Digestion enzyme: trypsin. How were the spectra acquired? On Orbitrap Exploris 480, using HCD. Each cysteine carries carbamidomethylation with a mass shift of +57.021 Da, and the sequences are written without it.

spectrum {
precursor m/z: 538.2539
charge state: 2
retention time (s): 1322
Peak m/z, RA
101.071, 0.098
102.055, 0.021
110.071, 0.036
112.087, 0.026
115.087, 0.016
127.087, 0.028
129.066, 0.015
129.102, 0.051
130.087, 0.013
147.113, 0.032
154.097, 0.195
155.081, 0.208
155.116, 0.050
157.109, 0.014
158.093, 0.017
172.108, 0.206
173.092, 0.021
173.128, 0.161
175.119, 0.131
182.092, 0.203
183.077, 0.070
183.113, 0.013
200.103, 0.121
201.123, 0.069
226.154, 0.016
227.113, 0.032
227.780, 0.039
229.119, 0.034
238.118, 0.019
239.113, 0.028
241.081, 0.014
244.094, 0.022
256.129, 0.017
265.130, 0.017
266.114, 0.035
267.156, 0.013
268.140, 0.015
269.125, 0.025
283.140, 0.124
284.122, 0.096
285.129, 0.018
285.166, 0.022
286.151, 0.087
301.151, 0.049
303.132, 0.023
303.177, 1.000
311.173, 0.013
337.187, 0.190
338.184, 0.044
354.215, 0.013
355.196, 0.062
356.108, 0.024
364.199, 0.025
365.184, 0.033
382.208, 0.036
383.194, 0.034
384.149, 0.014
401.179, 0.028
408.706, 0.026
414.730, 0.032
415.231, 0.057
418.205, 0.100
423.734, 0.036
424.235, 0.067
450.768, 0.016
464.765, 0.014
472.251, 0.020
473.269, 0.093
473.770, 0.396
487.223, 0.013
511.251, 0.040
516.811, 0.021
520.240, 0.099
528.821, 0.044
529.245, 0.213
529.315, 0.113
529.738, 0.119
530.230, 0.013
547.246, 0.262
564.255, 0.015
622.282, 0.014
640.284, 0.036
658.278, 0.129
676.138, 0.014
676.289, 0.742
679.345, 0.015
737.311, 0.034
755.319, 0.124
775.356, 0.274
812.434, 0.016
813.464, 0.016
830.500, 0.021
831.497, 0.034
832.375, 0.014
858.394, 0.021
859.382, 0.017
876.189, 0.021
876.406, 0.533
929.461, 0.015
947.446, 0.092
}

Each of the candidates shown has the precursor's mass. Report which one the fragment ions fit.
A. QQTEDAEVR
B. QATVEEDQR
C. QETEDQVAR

B
Tally of matched b and y ions: 3 for A, 10 for B and 2 for C.

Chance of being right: 99%
Peak annotations: a1 (101.071) | imm. E (102.055) | imm. R-NH3 (112.087) | int. AT-H2O (155.081) | y1-H2O (157.109) | y1-NH3 (158.093) | a2 (172.108) | int. AT (173.092) | int. TV-CO (173.128) | y1 (175.119) | b2-H2O (182.092) | b2-NH3 (183.077) | int. TV-H2O (183.113) | b2 (200.103) | int. TV (201.123) | int. VE (229.119) | int. DQ (244.094) | b3-H2O (283.140) | b3-NH3 (284.122) | y2-H2O (285.166) | y2-NH3 (286.151) | b3 (301.151) | y2 (303.177) | b4-H2O (382.208) | b4-NH3 (383.194) | y3-NH3 (401.179) | y3 (418.205) | b5-H2O (511.251) | p-H2O++ (529.245) | p-NH3++ (529.738) | y4 (547.246) | y5-H2O (658.278) | y5 (676.289) | b7-H2O (755.319) | y6 (775.356) | y7-H2O (858.394) | y7-NH3 (859.382) | y7 (876.406) | y8 (947.446)